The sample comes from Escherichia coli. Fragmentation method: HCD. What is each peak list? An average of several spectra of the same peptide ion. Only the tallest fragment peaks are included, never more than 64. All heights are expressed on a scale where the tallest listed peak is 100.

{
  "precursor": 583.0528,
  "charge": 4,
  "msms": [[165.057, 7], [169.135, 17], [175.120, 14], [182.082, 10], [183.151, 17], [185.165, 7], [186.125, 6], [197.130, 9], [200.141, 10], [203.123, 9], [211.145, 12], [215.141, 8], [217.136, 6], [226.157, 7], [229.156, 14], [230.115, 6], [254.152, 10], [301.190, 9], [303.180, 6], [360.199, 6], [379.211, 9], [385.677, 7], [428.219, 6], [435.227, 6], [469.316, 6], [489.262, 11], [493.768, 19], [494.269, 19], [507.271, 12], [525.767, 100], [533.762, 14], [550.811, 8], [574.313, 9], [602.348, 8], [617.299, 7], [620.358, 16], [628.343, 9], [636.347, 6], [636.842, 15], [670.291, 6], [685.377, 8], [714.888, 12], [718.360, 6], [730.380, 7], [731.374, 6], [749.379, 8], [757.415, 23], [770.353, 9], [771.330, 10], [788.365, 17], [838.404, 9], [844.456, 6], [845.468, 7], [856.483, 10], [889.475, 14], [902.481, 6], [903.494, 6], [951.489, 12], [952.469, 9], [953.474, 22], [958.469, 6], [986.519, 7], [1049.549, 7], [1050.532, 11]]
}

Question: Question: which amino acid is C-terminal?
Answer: Residue: arginine (R).

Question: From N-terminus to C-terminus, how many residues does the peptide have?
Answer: It contains 21 residues.

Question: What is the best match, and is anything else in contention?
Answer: QSDREATIGVTDSLVHLFANR, 99%

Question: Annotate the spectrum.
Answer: y1 at 175.120, y3 at 360.199, y6^2 at 379.211, b7-H2O^2 at 385.677, y4-H2O at 489.262, y4 at 507.271, y5 at 620.358, y11^2 at 636.842, b6-NH3 at 670.291, y13^2 at 714.888, y6 at 757.415, b7-H2O at 770.353, b7-NH3 at 771.330, b7 at 788.365, y7 at 856.483, b9 at 958.469

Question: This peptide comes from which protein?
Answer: 2-octaprenyl-6-methoxyphenol hydroxylase (ubiH, P25534), residues 337 to 357.